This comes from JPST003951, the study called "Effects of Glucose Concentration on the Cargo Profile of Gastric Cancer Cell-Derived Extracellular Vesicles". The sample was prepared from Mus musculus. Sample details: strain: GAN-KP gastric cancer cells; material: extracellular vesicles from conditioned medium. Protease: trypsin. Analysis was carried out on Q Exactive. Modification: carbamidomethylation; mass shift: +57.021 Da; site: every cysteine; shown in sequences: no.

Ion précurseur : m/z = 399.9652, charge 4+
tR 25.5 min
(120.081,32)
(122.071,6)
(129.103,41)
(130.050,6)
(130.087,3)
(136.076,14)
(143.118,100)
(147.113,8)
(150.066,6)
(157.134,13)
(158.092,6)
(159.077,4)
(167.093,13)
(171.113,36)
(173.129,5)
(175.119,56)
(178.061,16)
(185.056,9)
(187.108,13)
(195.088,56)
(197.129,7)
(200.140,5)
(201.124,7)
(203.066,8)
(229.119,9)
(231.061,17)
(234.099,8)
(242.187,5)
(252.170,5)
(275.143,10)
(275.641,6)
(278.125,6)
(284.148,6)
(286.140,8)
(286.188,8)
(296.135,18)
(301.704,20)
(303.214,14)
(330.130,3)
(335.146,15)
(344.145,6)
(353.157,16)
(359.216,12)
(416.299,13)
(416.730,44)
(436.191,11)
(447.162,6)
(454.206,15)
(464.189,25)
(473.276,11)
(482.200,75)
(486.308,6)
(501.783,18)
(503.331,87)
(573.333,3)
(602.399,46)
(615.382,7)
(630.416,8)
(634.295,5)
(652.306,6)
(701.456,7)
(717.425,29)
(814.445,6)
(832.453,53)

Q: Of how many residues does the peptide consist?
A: It contains 15 residues.

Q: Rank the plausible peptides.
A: GHTGEIGLDDVSLKR (secure)

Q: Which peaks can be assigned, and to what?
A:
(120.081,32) [unknown]
(122.071,6) [unknown]
(129.103,41) [unknown]
(130.050,6) [unknown]
(130.087,3) [unknown]
(136.076,14) [unknown]
(143.118,100) [IG-CO internal]
(147.113,8) [unknown]
(150.066,6) [unknown]
(157.134,13) [unknown]
(158.092,6) [y1-NH3]
(159.077,4) [TG internal]
(167.093,13) [a2]
(171.113,36) [IG internal]
(173.129,5) [SL-CO internal]
(175.119,56) [y1]
(178.061,16) [unknown]
(185.056,9) [unknown]
(187.108,13) [VS internal]
(195.088,56) [b2]
(197.129,7) [unknown]
(200.140,5) [y3-NH3²⁺]
(201.124,7) [SL internal]
(203.066,8) [DD-CO internal]
(229.119,9) [LD internal]
(231.061,17) [DD internal]
(234.099,8) [unknown]
(242.187,5) [LK internal]
(252.170,5) [y4²⁺]
(275.143,10) [unknown]
(275.641,6) [unknown]
(278.125,6) [b3-H2O]
(284.148,6) [unknown]
(286.140,8) [GLD internal]
(286.188,8) [y2-NH3]
(296.135,18) [b3]
(301.704,20) [y5²⁺]
(303.214,14) [y2]
(330.130,3) [DDV internal]
(335.146,15) [b4-H2O]
(344.145,6) [LDD internal]
(353.157,16) [b4]
(359.216,12) [y6²⁺]
(416.299,13) [y3]
(416.730,44) [y7²⁺]
(436.191,11) [unknown]
(447.162,6) [unknown]
(454.206,15) [a5]
(464.189,25) [b5-H2O]
(473.276,11) [y8²⁺]
(482.200,75) [b5]
(486.308,6) [y4-NH3]
(501.783,18) [y9²⁺]
(503.331,87) [y4]
(573.333,3) [unknown]
(602.399,46) [y5]
(615.382,7) [unknown]
(630.416,8) [unknown]
(634.295,5) [b7-H2O]
(652.306,6) [b7]
(701.456,7) [unknown]
(717.425,29) [y6]
(814.445,6) [y7-H2O]
(832.453,53) [y7]

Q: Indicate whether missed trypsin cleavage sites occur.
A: It contains 1, located after K14.